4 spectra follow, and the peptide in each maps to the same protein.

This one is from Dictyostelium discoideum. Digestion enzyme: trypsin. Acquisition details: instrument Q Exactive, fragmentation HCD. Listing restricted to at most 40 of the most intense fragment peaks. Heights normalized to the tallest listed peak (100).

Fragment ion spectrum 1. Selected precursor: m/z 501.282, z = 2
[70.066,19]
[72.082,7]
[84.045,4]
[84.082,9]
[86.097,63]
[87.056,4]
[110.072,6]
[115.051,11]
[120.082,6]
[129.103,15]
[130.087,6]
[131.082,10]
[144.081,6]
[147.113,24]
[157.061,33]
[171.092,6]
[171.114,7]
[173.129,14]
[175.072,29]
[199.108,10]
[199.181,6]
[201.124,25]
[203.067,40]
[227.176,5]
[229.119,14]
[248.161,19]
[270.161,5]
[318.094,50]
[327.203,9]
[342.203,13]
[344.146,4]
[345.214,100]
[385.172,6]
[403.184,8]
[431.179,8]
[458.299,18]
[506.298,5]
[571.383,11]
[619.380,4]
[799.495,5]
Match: SDDILIPTK
ID confidence: high
Fragment ions:
147.113,y1
248.161,y2
345.214,y3
458.299,y4
571.383,y5
799.495,y7
203.067,b2
318.094,b3
431.179,b4
129.103,y1-H2O
130.087,y1-NH3
327.203,y3-H2O
175.072,a2
403.184,a4
171.114,PT-CO internal
199.108,PT internal
199.181,IL-CO internal
201.124,DI-CO internal
227.176,IL internal
229.119,DI internal
342.203,DIL internal
344.146,DDI internal
70.066,imm P
84.082,imm K-NH3
86.097,imm L/I

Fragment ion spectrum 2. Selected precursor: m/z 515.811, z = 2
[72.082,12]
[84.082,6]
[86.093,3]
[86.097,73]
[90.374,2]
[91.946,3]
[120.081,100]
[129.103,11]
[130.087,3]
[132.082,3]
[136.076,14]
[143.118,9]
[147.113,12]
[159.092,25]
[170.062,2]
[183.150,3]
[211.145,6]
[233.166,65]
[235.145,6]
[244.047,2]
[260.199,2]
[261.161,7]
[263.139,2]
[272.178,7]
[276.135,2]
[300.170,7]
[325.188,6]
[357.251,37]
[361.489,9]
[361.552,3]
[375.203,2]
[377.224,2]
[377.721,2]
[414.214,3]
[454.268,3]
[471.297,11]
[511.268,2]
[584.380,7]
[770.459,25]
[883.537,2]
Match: FIWLNPLK
ID confidence: high
Fragment ions:
147.113,y1
260.199,y2
357.251,y3
471.297,y4
584.380,y5
770.459,y6
883.537,y7
261.161,b2
129.103,y1-H2O
130.087,y1-NH3
454.268,y4-NH3
377.224,y6-NH3++
233.166,a2
183.150,PL-CO internal
211.145,PL internal
272.178,IW-CO internal
300.170,IW internal
325.188,LNP internal
414.214,WLN internal
511.268,WLNP internal
84.082,imm K-NH3
86.097,imm L/I
120.081,imm F
159.092,imm W

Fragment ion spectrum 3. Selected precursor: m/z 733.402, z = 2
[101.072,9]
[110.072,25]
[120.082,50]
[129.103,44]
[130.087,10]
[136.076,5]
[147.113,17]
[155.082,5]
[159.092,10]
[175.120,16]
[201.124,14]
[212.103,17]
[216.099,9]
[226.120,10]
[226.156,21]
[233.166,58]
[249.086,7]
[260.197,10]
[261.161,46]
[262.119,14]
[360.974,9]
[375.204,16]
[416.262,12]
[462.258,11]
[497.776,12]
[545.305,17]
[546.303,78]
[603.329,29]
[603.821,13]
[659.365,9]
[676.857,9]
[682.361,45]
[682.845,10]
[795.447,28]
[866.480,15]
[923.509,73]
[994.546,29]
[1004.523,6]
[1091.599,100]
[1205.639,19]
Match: LFNPAGALHEQLR
ID confidence: high
Fragment ions:
175.120,y1
416.262,y3
545.305,y4
682.361,y5
795.447,y6
866.480,y7
923.509,y8
462.258,y8++
994.546,y9
497.776,y9++
1091.599,y10
546.303,y10++
1205.639,y11
603.329,y11++
676.857,y12++
261.161,b2
375.204,b3
233.166,a2
212.103,NP internal
226.120,PAG internal
262.119,FN internal
101.072,imm Q
110.072,imm H
120.082,imm F

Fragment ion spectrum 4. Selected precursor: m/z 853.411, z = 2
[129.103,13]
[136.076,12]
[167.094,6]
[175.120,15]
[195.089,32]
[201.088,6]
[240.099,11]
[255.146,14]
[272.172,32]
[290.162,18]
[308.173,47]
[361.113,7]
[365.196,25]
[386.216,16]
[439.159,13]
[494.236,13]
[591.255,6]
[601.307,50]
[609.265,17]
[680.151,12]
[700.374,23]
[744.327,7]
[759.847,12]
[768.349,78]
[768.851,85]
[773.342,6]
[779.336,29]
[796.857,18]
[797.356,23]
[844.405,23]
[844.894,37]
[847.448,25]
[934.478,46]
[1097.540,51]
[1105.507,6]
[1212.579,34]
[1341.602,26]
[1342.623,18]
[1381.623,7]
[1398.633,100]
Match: LGHGEDYSFVSQNPR
ID confidence: high
Fragment ions:
175.120,y1
272.172,y2
386.216,y3
601.307,y5
700.374,y6
847.448,y7
934.478,y8
1097.540,y9
1212.579,y10
1341.602,y11
1398.633,y12
768.349,y13++
796.857,y14++
308.173,b3
365.196,b4
494.236,b5
609.265,b6
1105.507,b10
255.146,y2-NH3
290.162,b3-H2O
591.255,b6-H2O
844.405,precursor-H2O++
844.894,precursor-NH3++
167.094,GH-CO internal
195.089,GH internal
439.159,HGED internal
136.076,imm Y
768.851,y13++ M+1
797.356,y14++ M+1

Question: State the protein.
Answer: Regulator of chromosome condensation domain-containing protein (DDB_G0282575, Q54SA3).

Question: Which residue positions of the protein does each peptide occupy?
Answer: LGHGEDYSFVSQNPR (401-415), SDDILIPTK (519-527), FIWLNPLK (528-535), LFNPAGALHEQLR (994-1006).

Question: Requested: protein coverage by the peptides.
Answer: 4% of the sequence (45 out of 1194 residues).